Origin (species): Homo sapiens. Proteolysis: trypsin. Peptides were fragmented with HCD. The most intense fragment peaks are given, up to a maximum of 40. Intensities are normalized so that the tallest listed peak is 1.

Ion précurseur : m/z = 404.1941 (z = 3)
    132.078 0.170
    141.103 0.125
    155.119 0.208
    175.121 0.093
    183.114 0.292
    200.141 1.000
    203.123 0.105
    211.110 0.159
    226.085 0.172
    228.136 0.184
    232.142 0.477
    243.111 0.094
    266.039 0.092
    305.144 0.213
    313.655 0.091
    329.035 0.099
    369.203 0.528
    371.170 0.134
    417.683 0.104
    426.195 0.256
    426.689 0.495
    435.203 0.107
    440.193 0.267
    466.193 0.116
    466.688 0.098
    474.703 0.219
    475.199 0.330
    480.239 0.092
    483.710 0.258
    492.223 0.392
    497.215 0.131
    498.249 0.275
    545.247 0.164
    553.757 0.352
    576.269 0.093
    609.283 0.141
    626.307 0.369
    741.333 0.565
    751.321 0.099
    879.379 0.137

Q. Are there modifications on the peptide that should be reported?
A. Yes, report deamidation on Q7.

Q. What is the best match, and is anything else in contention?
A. NLNQDQQ(deam)HGR
Match confidence: 95%

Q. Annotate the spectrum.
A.
| m/z | ion |
|---|---|
| 175.12 | y1 |
| 232.14 | y2 |
| 369.20 | y3 |
| 498.25 | y4 |
| 626.31 | y5 |
| 313.66 | y5++ |
| 741.33 | y6 |
| 371.17 | y6++ |
| 435.20 | y7++ |
| 492.22 | y8++ |
| 228.14 | b2 |
| 480.24 | y4-H2O |
| 609.28 | y5-NH3 |
| 305.14 | y5-NH3++ |
| 426.20 | y7-H2O++ |
| 426.69 | y7-NH3++ |
| 483.71 | y8-NH3++ |
| 211.11 | b2-NH3 |
| 200.14 | a2 |
| 243.11 | internal NQ |

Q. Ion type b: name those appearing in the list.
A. b2.

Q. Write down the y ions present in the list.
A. y1, y2, y3, y4, y5, y6, y7 and y8.